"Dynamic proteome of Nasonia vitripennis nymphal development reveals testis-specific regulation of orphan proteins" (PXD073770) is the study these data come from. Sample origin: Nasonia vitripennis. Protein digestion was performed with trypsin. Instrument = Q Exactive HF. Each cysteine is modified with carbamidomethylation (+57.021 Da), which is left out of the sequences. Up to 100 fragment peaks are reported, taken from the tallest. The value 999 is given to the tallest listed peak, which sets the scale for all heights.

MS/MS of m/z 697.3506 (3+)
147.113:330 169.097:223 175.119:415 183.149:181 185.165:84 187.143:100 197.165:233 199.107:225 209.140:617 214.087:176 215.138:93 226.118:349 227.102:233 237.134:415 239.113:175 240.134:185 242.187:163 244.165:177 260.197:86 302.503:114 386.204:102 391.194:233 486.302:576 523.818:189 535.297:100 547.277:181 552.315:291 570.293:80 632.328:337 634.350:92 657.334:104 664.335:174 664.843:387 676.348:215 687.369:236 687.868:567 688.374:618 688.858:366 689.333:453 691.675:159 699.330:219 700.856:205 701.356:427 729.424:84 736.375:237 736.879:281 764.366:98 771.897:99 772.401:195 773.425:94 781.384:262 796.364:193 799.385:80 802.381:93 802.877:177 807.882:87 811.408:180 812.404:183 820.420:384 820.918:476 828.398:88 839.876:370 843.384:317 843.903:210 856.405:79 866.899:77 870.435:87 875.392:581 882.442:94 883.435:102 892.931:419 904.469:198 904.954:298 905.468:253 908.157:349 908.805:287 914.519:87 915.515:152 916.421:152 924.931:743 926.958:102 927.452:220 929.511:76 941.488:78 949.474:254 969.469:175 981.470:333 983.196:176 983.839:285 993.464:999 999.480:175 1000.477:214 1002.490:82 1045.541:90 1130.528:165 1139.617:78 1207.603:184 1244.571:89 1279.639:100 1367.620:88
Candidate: KLVASSLM(ox)NHPDNDYLTR (confidence 99%)
Modified residues: oxidation on M8
Elemental formula: C89H144N26O30S
Mass error: +1.8 ppm
Matched intensity: 27%
Bond coverage: 11 of 17
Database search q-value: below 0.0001
Protein: Uncharacterized protein (100118159, A0A7M7G394)
Residues: 284-301
Protein's organism: Nasonia vitripennis
Marked peaks:
y1 175.119
y4 552.315
y6 781.384
y6^2 391.194
y8 993.464
y9 1130.528
y10 1244.571
y13^2 796.364
y14^2 839.876
y15^2 875.392
y16^2 924.931
y17^2 981.470
b2 242.187
y4-NH3 535.297
y6-NH3 764.366
y14-CH4SO^2 807.882
y16-CH4SO^2 892.931
y16-NH3^2 916.421
b17-H2O^2 949.474
precursor-NH3^3 691.675